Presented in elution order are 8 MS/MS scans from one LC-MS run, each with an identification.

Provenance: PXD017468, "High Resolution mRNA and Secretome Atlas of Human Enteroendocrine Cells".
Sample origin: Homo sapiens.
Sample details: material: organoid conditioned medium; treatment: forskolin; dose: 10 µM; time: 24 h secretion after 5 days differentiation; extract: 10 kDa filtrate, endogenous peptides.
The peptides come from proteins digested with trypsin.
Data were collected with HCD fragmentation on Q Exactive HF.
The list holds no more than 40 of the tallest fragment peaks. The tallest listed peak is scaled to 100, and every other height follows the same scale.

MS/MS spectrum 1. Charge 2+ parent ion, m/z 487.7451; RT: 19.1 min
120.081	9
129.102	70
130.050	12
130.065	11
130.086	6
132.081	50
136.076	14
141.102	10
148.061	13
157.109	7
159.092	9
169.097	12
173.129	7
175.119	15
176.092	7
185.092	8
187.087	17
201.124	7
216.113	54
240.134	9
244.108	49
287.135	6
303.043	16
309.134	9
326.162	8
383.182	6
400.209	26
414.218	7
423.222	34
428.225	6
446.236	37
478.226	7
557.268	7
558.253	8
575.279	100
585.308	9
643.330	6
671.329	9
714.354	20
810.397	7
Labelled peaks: 148.061 is y1 +E, 478.226 is y4 +SSR, 575.279 is y5 +P, 244.108 is b2 +GW, 400.209 is b3 +R, 671.329 is b6 +PSS, 414.218 is b7++ +R, 130.050 is y1-H2O, 287.135 is y2-NH3, 557.268 is y5-H2O, 558.253 is y5-NH3, 714.354 is y6-NH3, 383.182 is b3-NH3, 810.397 is b7-NH3, 216.113 is a2, 643.330 is a6, 185.092 is int. PS, 428.225 is int. RPSS, 159.092 is imm(W)
Call: GWRPSSRE 0.99
Precursor mass error: +2.7 ppm
Protein match: Chromogranin-A (CHGA, P10645)
Protein's organism: Homo sapiens
Neutral mass: 973.476 Da

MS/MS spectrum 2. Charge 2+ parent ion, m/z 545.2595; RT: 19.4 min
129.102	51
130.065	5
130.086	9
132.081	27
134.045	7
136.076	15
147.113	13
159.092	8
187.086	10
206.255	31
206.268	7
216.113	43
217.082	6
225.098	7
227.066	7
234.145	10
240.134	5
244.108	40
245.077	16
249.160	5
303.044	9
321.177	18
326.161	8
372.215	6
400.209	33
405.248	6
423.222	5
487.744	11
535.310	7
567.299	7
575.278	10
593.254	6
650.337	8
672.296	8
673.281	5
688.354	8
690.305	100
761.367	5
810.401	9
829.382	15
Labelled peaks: 134.045 is y1 +D, 593.254 is y5, 690.305 is y6 +P, 244.108 is b2 +GW, 400.209 is b3 +R, 245.077 is y2-H2O, 672.296 is y6-H2O, 673.281 is y6-NH3, 829.382 is y7-NH3, 810.401 is b7-NH3, 216.113 is a2, 372.215 is a3, 159.092 is imm(W)
Call: GWRPSSRED 0.98
Precursor mass error: +4.2 ppm
Protein match: Chromogranin-A (CHGA, P10645)
Protein's organism: Homo sapiens
Neutral mass: 1088.504 Da

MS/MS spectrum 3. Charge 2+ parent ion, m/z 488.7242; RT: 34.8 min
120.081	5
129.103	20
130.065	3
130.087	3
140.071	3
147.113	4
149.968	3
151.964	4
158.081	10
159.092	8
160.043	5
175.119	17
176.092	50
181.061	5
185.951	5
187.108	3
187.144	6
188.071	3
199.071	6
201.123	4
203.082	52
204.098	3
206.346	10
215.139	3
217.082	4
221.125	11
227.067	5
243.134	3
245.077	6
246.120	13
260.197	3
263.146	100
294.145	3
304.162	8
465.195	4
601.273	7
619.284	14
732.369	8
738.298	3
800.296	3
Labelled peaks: 175.119 is y1 +R, 304.162 is y2 +E, 619.284 is y4 +EW, 732.369 is y5 +L, 245.077 is b2 +ED, 601.273 is y4-H2O, 227.067 is b2-H2O, 217.082 is a2, 159.092 is imm(W)
Call: EDLEWER 0.95
Precursor mass error: +4.2 ppm
Protein match: Secretogranin-1 (CHGB, P05060)
Protein's organism: Homo sapiens
Neutral mass: 975.434 Da

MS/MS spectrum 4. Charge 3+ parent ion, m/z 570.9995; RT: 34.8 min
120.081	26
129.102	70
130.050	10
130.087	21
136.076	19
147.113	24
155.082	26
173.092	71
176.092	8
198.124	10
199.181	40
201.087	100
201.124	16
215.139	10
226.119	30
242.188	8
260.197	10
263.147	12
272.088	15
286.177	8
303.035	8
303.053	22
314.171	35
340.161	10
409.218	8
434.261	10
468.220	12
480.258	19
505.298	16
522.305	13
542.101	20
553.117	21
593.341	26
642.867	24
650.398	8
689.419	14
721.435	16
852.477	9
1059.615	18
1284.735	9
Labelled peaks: 147.113 is y1 +K, 260.197 is y2 +L, 434.261 is y4 +SS, 505.298 is y5 +A, 689.419 is y7 +AI, 1059.615 is y10 +NQK, 1284.735 is y12 +PQ, 642.867 is y12++, 201.087 is b2 +AE, 314.171 is b3 +I, 129.102 is y1-H2O, 130.087 is y1-NH3, 242.188 is y2-H2O, 173.092 is a2, 286.177 is a3, 198.124 is int. PQ-CO, 201.124 is int. SL, 226.119 is int. PQ, 340.161 is int. PQN, 468.220 is int. PQNQ
Call: AEIIPQNQKAIASSLK 0.99
Precursor mass error: +5.3 ppm
Protein match: ATP synthase peripheral stalk subunit d, mitochondrial (ATP5PD, O75947)
Protein's organism: Homo sapiens
Neutral mass: 1709.977 Da

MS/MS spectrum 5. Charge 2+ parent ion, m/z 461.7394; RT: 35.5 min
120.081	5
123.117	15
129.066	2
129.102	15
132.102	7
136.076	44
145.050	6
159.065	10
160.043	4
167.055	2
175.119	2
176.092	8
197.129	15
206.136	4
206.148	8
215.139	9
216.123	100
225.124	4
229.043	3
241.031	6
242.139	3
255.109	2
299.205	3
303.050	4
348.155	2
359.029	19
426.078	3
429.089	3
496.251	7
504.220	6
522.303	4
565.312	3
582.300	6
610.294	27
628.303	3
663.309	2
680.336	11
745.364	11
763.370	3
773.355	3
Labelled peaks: 132.102 is y1 +L, 565.312 is y4 +RNY, 680.336 is y5 +D, 628.303 is b5, 663.309 is y5-NH3, 225.124 is b2-H2O, 496.251 is b4-H2O, 610.294 is b5-H2O, 773.355 is b6-H2O, 215.139 is a2, 136.076 is imm(Y)
Call: ELDRNYL 0.90
Precursor mass error: +9.4 ppm
Protein match: Secretogranin-1 (CHGB, P05060)
Protein's organism: Homo sapiens
Neutral mass: 921.464 Da

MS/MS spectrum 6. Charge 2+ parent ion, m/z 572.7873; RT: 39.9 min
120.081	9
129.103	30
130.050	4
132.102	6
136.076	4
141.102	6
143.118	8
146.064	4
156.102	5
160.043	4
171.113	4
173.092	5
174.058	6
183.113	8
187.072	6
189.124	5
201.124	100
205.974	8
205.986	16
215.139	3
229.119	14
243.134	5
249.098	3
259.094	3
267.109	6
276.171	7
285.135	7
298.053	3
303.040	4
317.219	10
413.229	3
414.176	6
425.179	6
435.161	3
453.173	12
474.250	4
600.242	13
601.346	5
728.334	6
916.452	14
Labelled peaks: 132.102 is y1 +L, 189.124 is y2 +G, 317.219 is y3 +K, 601.346 is y5 +HF, 916.452 is y8 +GEE, 229.119 is b2 +DL, 171.113 is y2-H2O, 201.124 is a2, 187.072 is int. GE, 249.098 is int. EH-H2O, 259.094 is int. EE, 267.109 is int. EH, 276.171 is int. FK, 285.135 is int. HF, 413.229 is int. HFK, 414.176 is int. EHF, 453.173 is int. GEEH, 120.081 is imm(F)
Call: DLGEEHFKGL 0.99
Precursor mass error: +3.5 ppm
Protein match: Albumin (ALB, P02769)
Protein's organism: Bos taurus
Neutral mass: 1143.560 Da

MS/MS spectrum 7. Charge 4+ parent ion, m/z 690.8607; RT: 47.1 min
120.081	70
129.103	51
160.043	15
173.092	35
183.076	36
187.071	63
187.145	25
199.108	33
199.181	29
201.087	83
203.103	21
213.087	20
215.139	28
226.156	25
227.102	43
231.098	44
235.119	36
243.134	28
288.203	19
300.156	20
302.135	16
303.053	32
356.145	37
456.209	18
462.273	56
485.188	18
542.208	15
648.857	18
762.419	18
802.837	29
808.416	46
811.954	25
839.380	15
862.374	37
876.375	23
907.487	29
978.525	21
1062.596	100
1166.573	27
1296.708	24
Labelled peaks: 288.203 is y2 +IR, 1062.596 is y9, 1296.708 is y11 +PH, 648.857 is y11++, 762.419 is y13++ +LN, 811.954 is y14++ +V, 201.087 is b2 +EA, 300.156 is b3 +V, 183.076 is b2-H2O, 173.092 is a2, 356.145 is int. PEE, 462.273 is int. LGYK, 485.188 is int. PEEE, 542.208 is int. PEEEG
Call: EAVPEEEGPTVVLNPHPSLGYKEIR 0.90
Precursor mass error: +0.2 ppm
Protein match: Chromogranin-A (CHGA, P10645)
Protein's organism: Homo sapiens
Neutral mass: 2759.414 Da

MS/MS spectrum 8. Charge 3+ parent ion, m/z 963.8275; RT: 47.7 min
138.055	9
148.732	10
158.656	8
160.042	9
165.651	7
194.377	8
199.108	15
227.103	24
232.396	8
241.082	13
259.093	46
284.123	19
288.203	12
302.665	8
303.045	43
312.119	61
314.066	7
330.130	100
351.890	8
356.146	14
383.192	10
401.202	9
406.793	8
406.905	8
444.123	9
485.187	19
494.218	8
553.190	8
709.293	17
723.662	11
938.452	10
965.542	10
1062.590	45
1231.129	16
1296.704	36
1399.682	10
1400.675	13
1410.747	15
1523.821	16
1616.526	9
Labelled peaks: 288.203 is y2 +IR, 965.542 is y8, 1062.590 is y9 +P, 1296.704 is y11 +PH, 1410.747 is y12 +N, 1523.821 is y13 +L, 1231.129 is y22++, 259.093 is b2 +EE, 330.130 is b3 +A, 241.082 is b2-H2O, 312.119 is b3-H2O, 199.108 is int. PT, 227.103 is int. PE, 284.123 is int. EGP, 356.146 is int. PEE, 485.187 is int. PEEE
Call: EEAVPEEEGPTVVLNPHPSLGYKEIR 0.90
Precursor mass error: +1.8 ppm
Protein match: Chromogranin-A (CHGA, P10645)
Protein's organism: Homo sapiens
Neutral mass: 2888.461 Da